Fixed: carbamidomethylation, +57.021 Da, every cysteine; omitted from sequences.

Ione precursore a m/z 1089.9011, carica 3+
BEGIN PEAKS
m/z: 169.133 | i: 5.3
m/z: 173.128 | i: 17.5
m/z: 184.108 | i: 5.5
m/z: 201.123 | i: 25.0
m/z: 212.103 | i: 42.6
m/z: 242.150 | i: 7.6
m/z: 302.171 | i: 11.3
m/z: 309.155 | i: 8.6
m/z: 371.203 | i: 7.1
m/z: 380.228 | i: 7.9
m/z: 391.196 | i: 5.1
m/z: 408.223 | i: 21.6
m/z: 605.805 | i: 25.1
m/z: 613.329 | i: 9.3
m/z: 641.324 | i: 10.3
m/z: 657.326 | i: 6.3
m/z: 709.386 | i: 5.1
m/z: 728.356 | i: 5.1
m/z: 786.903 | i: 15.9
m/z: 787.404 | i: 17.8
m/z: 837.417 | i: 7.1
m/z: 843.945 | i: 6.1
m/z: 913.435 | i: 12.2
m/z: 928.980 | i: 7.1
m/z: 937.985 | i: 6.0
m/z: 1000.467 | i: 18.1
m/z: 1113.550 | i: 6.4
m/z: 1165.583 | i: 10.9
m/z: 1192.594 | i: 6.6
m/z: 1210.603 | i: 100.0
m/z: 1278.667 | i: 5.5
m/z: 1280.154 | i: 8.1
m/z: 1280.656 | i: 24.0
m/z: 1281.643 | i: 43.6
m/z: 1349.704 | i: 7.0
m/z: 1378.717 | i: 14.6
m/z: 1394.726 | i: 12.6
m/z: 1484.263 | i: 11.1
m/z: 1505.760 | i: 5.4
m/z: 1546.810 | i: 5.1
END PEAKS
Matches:
  SLTPNPVPETHTASLSIQIAPLSGQDLESHK (fairly confident)
Elemental formula: C142H231N39O49
Precursor error: +1.0 ppm
Explained intensity: 76%
Protein match: Isoform 10 of Sorbin and SH3 domain-containing protein 2 (SORBS2, O94875-10)
Residues: 100-130
Observed mass: 3266.681 Da
Peak annotations:
| m/z | ion |
|---|---|
| 173.128 | a2 |
| 184.108 | internal-PN-CO |
| 201.123 | b2 |
| 212.103 | internal-PN |
| 242.150 | internal-IQ |
| 302.171 | b3 |
| 309.155 | internal-PNP |
| 371.203 | y3 |
| 408.223 | internal-PNPV |
| 605.805 | y11(2+) |
| 613.329 | y5 |
| 641.324 | y12(2+) |
| 709.386 | b7 |
| 728.356 | y6 |
| 913.435 | y8 |
| 1000.467 | y9 |
| 1113.550 | y10 |
| 1192.594 | y11-H2O |
| 1210.603 | y11 |
| 1280.154 | y24(2+) |
| 1280.656 | y24(2+) iso1 |
| 1281.643 | y12 |
| 1394.726 | y13 |
| 1505.760 | y14-NH3 |

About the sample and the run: Material from Homo sapiens was analysed. Sample details: material: right atrium biopsy; clinical group: mitral valve regurgitation; fraction: 12. Proteins were digested with trypsin. Instrument used: Q Exactive. Fragmentation used: HCD.